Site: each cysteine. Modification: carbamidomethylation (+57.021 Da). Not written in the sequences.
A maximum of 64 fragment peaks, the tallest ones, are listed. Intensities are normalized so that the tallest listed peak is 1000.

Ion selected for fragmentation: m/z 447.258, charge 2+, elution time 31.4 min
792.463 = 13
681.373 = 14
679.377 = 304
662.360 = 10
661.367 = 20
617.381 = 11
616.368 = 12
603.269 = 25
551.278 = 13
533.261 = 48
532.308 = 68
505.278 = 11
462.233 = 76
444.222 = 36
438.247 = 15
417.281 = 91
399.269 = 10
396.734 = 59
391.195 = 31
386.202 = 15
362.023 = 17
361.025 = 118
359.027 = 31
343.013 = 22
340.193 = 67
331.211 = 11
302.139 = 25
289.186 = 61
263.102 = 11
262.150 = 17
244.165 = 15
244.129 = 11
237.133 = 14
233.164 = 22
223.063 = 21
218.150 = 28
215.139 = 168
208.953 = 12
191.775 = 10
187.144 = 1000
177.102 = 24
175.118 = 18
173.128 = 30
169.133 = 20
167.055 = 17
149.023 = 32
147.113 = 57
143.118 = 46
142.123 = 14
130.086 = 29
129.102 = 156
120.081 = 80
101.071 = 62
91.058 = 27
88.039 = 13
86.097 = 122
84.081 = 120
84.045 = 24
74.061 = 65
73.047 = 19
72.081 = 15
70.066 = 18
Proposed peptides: {"TLFDKAAK": "near certain, 99%"}
PTMs: none; Molecular formula: C41H68N10O12; Monoisotopic mass: 892.5018 Da; Cleavages seen: 7 of 7; Source protein: Small ribosomal subunit protein uS4 (rpsD, A0ABM5LZZ5); Residues: 70-77; Order not fixed by the main ion series: none
Explained peaks:
y1	147.113
y2	218.150
y3	289.186
y4	417.281
y5	532.308
y6	679.377
y6 2+	340.193
y7	792.463
y7 2+	396.734
b2	215.139
y1-H2O	129.102
y1-NH3	130.086
y4-H2O	399.269
y6-H2O	661.367
a1	74.061
a2	187.144
internal-DK	244.129
internal-FD	263.102
internal-DKAA	386.202
internal-FDK	391.195
internal-FDKA	462.233
imm. K-NH3	84.081
imm. L/I	86.097
imm. D	88.039
imm. F	120.081

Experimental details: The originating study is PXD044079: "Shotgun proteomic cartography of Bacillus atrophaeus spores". The biological source of the sample is Bacillus atrophaeus ATCC 9372. The sample: strain: ATCC 9372; material: spores; extract: SDS-PAGE single band, trypsin digest. The protease used was trypsin. Spectra from Q Exactive HF.